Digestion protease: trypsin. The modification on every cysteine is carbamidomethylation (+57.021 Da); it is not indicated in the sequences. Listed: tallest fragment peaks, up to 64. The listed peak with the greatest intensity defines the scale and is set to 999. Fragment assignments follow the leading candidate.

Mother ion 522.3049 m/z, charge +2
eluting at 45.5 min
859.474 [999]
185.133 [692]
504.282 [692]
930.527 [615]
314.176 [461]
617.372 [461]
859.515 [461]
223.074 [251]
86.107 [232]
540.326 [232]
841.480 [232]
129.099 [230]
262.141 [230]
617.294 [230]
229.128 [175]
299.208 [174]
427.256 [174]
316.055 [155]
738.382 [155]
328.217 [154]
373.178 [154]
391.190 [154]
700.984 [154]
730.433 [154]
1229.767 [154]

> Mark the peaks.
m/z 262.141: y2
m/z 730.433: y6
m/z 859.474: y7
m/z 930.527: y8
m/z 314.176: b3
m/z 427.256: b4
m/z 373.178: y3-H2O
m/z 841.480: y7-H2O

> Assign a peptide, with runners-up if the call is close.
LAELILEDK
Probability: 0.99

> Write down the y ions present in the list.
y2, y6, y7 and y8.

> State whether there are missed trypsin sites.
None were missed.

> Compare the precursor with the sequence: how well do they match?
That is an error of +4.0 ppm, since the calculated m/z is 522.3028.